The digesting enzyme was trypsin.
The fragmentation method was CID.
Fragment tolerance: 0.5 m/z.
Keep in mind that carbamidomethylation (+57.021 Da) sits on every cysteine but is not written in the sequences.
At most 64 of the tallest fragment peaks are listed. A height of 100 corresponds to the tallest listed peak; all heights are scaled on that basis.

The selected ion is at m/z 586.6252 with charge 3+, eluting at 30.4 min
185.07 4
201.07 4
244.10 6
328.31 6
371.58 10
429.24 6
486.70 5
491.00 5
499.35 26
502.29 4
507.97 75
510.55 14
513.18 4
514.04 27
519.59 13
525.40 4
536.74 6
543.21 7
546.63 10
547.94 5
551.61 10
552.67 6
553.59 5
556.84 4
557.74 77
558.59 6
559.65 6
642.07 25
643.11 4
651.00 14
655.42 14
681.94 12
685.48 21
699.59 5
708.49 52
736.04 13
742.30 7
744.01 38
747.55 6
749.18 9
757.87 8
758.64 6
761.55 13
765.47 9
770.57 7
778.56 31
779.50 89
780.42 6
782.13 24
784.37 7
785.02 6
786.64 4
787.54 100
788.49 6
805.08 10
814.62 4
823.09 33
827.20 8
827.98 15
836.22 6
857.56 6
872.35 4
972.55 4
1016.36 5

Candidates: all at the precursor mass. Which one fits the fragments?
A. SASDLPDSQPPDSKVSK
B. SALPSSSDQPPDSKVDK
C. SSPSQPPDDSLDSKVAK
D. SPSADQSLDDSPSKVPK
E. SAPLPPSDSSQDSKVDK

(D)
Looking at matched b and y ions, we get 7 for A, 6 for B, 3 for C, 20 for D and 4 for E.

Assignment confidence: highly likely, 90%
Assignments: b2 185.07, y8^2+ 429.24, y9^2+ 486.70, y16^3+ 557.74, y12-H2O^2+ 642.07, y12^2+ 651.00, y6 655.42, y13^2+ or b14^2+ 708.49, y14^2+ 744.01, b15^2+ 757.87, y15-H2O^2+ 778.56, y15^2+ 787.54, y8 857.56, y9 972.55, b10 1016.36